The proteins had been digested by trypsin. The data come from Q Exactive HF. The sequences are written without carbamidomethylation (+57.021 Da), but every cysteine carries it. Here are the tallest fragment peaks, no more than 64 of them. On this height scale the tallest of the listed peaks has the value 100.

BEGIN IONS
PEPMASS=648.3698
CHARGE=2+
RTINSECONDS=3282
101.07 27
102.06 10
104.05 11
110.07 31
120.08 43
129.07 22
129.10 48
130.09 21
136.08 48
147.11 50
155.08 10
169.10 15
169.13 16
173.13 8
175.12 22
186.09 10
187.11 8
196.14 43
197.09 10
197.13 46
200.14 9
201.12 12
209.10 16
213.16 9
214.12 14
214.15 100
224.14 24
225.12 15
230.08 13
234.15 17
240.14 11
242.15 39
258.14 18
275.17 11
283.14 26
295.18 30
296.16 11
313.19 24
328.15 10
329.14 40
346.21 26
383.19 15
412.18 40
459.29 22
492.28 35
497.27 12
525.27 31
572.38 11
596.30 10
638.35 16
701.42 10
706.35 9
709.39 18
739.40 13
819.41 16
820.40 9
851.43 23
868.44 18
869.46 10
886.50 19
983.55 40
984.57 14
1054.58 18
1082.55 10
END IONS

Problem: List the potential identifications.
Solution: {"QIAPGQEIIAQK": "99%"}

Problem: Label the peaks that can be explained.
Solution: 147.11 is y(1) +K | 275.17 is y(2) +Q | 346.21 is y(3) +A | 459.29 is y(4) +I | 572.38 is y(5) +I | 701.42 is y(6) +E | 886.50 is y(8) +GQ | 983.55 is y(9) +P | 492.28 is y(9)²⁺ | 1054.58 is y(10) +A | 242.15 is b(2) +QI | 313.19 is b(3) +A | 129.10 is y(1)-H2O | 130.09 is y(1)-NH3 | 258.14 is y(2)-NH3 | 224.14 is b(2)-H2O | 225.12 is b(2)-NH3 | 295.18 is b(3)-H2O | 296.16 is b(3)-NH3 | 706.35 is b(7)-H2O | 101.07 is a(1) | 214.15 is a(2) | 155.08 is internal PG | 169.10 is internal AP | 186.09 is internal GQ | 283.14 is internal PGQ | 412.18 is internal PGQE | 525.27 is internal PGQEI | 638.35 is internal PGQEII | 102.06 is immonium E

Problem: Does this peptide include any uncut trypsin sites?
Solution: No missed sites.